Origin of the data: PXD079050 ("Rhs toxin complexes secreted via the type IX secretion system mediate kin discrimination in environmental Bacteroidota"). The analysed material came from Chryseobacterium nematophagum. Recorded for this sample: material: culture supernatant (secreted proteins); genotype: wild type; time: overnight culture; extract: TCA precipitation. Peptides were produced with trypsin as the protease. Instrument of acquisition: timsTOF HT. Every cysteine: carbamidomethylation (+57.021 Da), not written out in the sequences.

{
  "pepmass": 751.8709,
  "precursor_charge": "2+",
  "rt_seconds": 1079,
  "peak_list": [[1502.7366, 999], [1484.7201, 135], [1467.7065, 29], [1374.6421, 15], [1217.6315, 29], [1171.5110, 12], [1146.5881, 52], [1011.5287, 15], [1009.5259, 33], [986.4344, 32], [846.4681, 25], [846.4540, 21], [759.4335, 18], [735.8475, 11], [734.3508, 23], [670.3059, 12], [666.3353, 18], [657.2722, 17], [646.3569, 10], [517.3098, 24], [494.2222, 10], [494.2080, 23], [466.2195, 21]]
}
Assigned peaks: 494.21 b5 | 517.31 y5 | 646.36 y6 | 657.27 b6 | 666.34 y12^2 | 670.31 b13-NH3^2 | 759.43 y7 | 846.47 y8 | 986.43 b9 | 1009.53 y9 | 1146.59 y10 | 1171.51 b11 | 1217.63 y11 | 1502.74 prec
Interpretation: GNNAHYSLEGQGKK
Certainty: 99%
Modified residues: none; Mass error: -0.1 ppm; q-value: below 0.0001; Neutral mass: 1501.727 Da